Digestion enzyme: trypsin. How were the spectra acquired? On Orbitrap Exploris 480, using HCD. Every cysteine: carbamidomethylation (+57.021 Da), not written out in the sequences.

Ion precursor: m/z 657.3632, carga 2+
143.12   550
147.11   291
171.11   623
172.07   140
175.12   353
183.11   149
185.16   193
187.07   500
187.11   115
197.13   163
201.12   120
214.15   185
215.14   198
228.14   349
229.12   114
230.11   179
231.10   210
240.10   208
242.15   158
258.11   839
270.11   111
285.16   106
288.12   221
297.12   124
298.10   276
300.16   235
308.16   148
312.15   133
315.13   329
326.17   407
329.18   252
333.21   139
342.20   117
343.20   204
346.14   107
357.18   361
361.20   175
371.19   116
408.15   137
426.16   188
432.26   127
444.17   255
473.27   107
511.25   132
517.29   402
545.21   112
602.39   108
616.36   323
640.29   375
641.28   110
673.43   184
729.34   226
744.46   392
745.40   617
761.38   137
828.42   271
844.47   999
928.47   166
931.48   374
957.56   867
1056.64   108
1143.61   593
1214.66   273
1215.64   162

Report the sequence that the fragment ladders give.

Taking the precursor at m/z 657.3632 with its charge of 2+, we get a neutral mass of 1312.712 Da.

Beginning at water plus a proton (19.018), read the y ions from the C-terminus:
y1 175.12: +156.10 = R
y2 361.20: +186.08 = W
y ion 517.29: +156.09 = a gap (could be R, or G + V, in either order)
y ion 616.36: +99.07 = V
y ion 745.40: +129.04 = E
y ion 844.47: +99.07 = V
y ion 957.56: +113.09 = L/I
y ion 1143.61: +186.05 = a gap (could be A + D, or E + G, in either order)
y ion 1214.66: +71.05 = A
Remainder from the last y ion to MH+: 99.06 = V

For the b series, read from the N-terminus and start from a proton (1.007):
b2 171.11: +170.10 = a gap (could be A + V, or G + L/I, in either order)
b3 228.14: +57.03 = G
b4 357.18: +129.04 = E

Reading, N- to C-terminus: VAGELVEV[156.09 Da]WR (unresolved stretches are given as masses). Read L as L or I.

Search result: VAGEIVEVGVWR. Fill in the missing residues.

156.09 = GV (calculated 156.090)
The whole peptide comes to 1312.714 Da, against 1312.712 measured.

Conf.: confident
Assignments: 143.12 (a2), 171.11 (b2), 175.12 (y1), 228.14 (b3), 240.10 (internal AGE-18), 258.11 (internal AGE), 300.16 (internal GEI), 329.18 (a4), 342.20 (internal EIV), 357.18 (b4), 361.20 (y2), 517.29 (y4), 616.36 (y5), 745.40 (y6), 844.47 (y7), 957.56 (y8), 1143.61 (y10), 1214.66 (y11)